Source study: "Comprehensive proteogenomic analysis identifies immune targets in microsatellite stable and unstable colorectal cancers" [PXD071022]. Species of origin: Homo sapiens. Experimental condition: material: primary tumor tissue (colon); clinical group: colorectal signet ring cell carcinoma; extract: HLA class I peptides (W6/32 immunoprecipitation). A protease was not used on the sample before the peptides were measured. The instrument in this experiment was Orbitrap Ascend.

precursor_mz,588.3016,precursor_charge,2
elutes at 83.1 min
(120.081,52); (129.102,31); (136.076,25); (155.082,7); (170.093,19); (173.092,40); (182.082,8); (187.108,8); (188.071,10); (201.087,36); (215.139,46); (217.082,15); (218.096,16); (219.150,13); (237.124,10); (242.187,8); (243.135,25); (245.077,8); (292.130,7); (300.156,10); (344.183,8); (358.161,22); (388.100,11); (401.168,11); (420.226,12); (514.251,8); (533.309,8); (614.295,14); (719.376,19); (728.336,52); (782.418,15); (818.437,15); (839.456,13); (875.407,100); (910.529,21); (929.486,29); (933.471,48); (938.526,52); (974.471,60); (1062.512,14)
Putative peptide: IEDVDALKSW (0.99)
Calculated monoisotopic mass: 1174.5870 Da
Precursor error: +1.4 ppm
Intensity explained: 25%
Backbone bonds with an ion: 7 of 9
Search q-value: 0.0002
Protein match: RNA-binding protein 27 (RBM27, Q9P2N5)
Location: 3-12
Protein's organism: Homo sapiens
Order taken from the database: D5-A6, S9-W10
Fragment matches: 215.139 (a2) | 243.135 (b2) | 292.130 (y2) | 358.161 (b3) | 401.168 (int DVDA) | 420.226 (y3) | 533.309 (y4) | 719.376 (y6) | 818.437 (y7) | 933.471 (y8) | 1062.512 (y9)
Probably co-isolated: AEVFNYREF [z=2] - 201.087 (b2) | 300.156 (b3) | 614.295 (y4) | 728.336 (y5) | 875.407 (y6) | 974.471 (y7)